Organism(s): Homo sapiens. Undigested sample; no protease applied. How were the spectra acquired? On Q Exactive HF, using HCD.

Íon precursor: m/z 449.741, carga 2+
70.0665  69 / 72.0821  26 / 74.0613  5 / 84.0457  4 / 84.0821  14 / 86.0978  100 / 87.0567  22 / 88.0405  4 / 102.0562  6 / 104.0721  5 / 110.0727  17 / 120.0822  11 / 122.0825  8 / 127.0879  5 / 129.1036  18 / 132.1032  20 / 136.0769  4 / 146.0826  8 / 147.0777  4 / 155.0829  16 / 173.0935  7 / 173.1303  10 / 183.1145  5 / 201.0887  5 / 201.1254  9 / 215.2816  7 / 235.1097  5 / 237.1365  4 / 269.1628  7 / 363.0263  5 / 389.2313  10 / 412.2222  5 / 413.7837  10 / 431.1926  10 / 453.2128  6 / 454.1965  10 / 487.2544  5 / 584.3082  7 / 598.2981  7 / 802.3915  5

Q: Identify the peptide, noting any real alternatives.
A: {"ISNPPGSNL": "confident"}

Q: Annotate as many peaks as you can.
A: 70.0665 is imm(P), 86.0978 is imm(L/I), 87.0567 is imm(N), 127.0879 is internal PG-CO, 132.1032 is y1, 155.0829 is internal PG, 173.1303 is a2, 183.1145 is b2-H2O, 201.1254 is b2, 412.2222 is b4, 453.2128 is internal PPGSN, 487.2544 is y5, 584.3082 is y6

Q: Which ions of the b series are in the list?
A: b2 and b4.

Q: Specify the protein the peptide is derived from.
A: Serine/threonine-protein kinase WNK1 (WNK1, Q9H4A3), residues 2371 to 2379.

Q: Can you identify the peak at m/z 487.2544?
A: At m/z 487.2544: y5, corresponding to the last 5 residues (PGSNL), charge 1+.